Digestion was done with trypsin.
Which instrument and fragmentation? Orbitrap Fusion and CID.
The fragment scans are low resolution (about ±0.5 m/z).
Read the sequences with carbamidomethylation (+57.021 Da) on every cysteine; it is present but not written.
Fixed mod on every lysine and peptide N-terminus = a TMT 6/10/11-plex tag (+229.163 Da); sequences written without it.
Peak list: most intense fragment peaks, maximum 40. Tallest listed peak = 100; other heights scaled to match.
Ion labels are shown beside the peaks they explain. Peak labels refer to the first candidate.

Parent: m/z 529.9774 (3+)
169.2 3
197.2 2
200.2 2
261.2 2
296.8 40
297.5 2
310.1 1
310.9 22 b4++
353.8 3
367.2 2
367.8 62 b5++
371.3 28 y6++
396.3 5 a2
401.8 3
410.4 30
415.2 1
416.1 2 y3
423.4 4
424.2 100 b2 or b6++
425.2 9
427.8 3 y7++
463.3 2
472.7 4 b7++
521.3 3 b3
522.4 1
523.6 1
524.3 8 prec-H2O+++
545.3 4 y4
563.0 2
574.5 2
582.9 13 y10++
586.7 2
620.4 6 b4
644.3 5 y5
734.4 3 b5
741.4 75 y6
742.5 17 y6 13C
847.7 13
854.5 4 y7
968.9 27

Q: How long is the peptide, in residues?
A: Residue count: 12.

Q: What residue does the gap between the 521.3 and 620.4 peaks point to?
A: Spacing 99.1 -> valine (V), residue mass 99.1.

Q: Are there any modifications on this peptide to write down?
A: No reportable modification.

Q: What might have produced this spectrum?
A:
1. GHPVNIPVEQLR (99%)

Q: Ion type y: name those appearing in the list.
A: y3, y4, y5, y6, y7 and y10.

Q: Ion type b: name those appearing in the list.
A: b3, b4, b5 and b7.

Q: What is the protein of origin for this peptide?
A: Coenzyme A disulfide reductase (PAPYR_10563, A0ABQ8U5N0), residues 546 to 557.